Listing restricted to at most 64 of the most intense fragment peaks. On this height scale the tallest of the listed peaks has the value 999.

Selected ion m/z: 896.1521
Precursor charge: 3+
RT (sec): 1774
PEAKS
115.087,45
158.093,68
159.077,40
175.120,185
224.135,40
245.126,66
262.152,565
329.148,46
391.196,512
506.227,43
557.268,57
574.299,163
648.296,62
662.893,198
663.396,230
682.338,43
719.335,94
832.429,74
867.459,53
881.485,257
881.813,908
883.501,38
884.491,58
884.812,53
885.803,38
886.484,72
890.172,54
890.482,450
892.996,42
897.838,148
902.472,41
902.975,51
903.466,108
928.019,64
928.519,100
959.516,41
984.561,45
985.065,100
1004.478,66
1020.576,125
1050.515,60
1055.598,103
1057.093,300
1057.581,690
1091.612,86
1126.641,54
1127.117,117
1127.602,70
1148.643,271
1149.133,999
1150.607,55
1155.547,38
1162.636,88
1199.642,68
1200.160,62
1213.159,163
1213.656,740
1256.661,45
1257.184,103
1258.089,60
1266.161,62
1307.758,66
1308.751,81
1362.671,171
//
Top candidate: TGSTARPVLATIRPNTFAIAAADESR (firm)
PTMs: none; Monoisotopic mass: 2685.4198 Da; Intensity explained: 47%; Bonds covered: 14 of 25; Protein match: Electron transfer flavoprotein subunit alpha (DEACI_0460, A0A8S0WVS4); Location: 147-172; Organism: Acididesulfobacillus acetoxydans; Cleavage: one end was not made by the enzyme; Order taken from the database: T1-G2, S3-R6, P7-L9, A10-T11, I12-R13, P14-T16
Peaks accounted for:
175.120 → y1
262.152 → y2
391.196 → y3
506.227 → y4
648.296 → y6
719.335 → y7
832.429 → y8
903.466 → y9
1050.515 → y10
1362.671 → y13
902.472 → y17(2+)
1057.093 → y20(2+)
159.077 → b2
574.299 → b6
883.501 → b9
1055.598 → b11
662.893 → b13(2+)
928.019 → b18(2+)
984.561 → b19(2+)
1148.643 → b23(2+)
1213.159 → b24(2+)
1256.661 → b25(2+)
158.093 → y1-17
245.126 → y2-17
329.148 → b4-18
557.268 → b6-17
1307.758 → b13-17
890.482 → parent-17(3+)
663.396 → b13(2+) iso1
902.975 → y17(2+) iso1
928.519 → b18(2+) iso1
985.065 → b19(2+) iso1
1308.751 → b13-17 iso1

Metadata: Taxon: Acididesulfobacillus acetoxydans. Sample conditions: strain: DSM 29876; material: cells; medium: anoxic basal medium with glycerol and yeast extract; time: mid-exponential phase; treatment: sulfate as electron acceptor (20 mM sulfate). The protein sample was treated with trypsin for digestion. MS/MS on Orbitrap Exploris 480, fragmentation by HCD.